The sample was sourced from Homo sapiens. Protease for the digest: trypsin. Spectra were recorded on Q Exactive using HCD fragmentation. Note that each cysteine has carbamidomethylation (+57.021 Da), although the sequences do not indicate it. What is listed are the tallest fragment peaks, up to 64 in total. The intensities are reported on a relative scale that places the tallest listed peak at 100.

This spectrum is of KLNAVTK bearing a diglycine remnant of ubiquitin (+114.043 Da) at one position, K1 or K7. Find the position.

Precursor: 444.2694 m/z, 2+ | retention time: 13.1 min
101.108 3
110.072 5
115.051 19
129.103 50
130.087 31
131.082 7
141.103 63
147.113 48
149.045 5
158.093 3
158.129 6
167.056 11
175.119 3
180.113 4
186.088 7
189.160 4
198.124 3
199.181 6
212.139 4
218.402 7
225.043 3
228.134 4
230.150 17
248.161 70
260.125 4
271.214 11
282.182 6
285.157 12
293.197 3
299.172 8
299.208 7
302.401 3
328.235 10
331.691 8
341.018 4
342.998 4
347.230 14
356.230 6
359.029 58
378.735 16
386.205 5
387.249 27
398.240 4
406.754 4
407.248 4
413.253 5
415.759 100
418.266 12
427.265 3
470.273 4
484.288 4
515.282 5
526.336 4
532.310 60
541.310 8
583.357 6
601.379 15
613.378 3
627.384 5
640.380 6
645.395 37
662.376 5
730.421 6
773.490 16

Putting the modification on K1 matches y1 at 147.113, y2 at 248.161 and y6 at 645.395; putting it on K7 does not. Site assignment: K1 (K(gg)LNAVTK).

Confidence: 0.99
Fragment ions:
101.11 imm K
129.10 y1-H2O
130.09 y1-NH3
147.11 y1
230.15 y2-H2O
248.16 y2
285.16 internal-NAV
299.17 internal-LNA
328.24 a2
347.23 y3
356.23 b2
386.21 internal-NAVT
398.24 internal-LNAV
418.27 y4
470.27 b3
515.28 y5-NH3
532.31 y5
541.31 b4
627.38 y6-H2O
640.38 b5
645.40 y6